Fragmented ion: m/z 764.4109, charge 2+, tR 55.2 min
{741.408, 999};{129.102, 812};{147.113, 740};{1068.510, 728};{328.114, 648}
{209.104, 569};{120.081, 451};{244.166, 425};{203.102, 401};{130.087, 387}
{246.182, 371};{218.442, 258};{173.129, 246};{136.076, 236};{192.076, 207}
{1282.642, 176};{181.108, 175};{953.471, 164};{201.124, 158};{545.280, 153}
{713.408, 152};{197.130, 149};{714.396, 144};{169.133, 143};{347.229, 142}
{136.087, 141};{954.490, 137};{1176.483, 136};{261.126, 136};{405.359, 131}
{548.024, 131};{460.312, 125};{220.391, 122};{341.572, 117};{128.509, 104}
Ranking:
1. GYQIRTYADTIVK (probable)
Mods: none | Elemental formula: C69H110N18O21 | Monoisotopic mass: 1526.8093 Da | Mass error: -1.3 ppm | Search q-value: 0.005 | Cleavage: one end was not made by the enzyme
Assigned peaks:
{741.408, 999} <unknown>;{129.102, 812} <y(1)-H2O>;{147.113, 740} <y(1)>;{1068.510, 728} <b(9)>;{328.114, 648} <unknown>
{209.104, 569} <unknown>;{120.081, 451} <unknown>;{244.166, 425} <unknown>;{203.102, 401} <unknown>;{130.087, 387} <y(1)-NH3>
{246.182, 371} <y(2)>;{218.442, 258} <unknown>;{173.129, 246} <unknown>;{136.076, 236} <immonium Y>;{192.076, 207} <unknown>
{1282.642, 176} <b(11)>;{181.108, 175} <unknown>;{953.471, 164} <unknown>;{201.124, 158} <unknown>;{545.280, 153} <unknown>
{713.408, 152} <unknown>;{197.130, 149} <unknown>;{714.396, 144} <unknown>;{169.133, 143} <unknown>;{347.229, 142} <unknown>
{136.087, 141} <unknown>;{954.490, 137} <unknown>;{1176.483, 136} <unknown>;{261.126, 136} <unknown>;{405.359, 131} <unknown>
{548.024, 131} <unknown>;{460.312, 125} <y(4)>;{220.391, 122} <unknown>;{341.572, 117} <unknown>;{128.509, 104} <unknown>

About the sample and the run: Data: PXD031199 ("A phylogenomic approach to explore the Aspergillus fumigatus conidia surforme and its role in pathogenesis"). Conditions of this sample: material: conidial surface peptides (trypsin shaving); medium: potato dextrose agar. Peptides were generated by digestion with trypsin. Acquired on Q Exactive HF.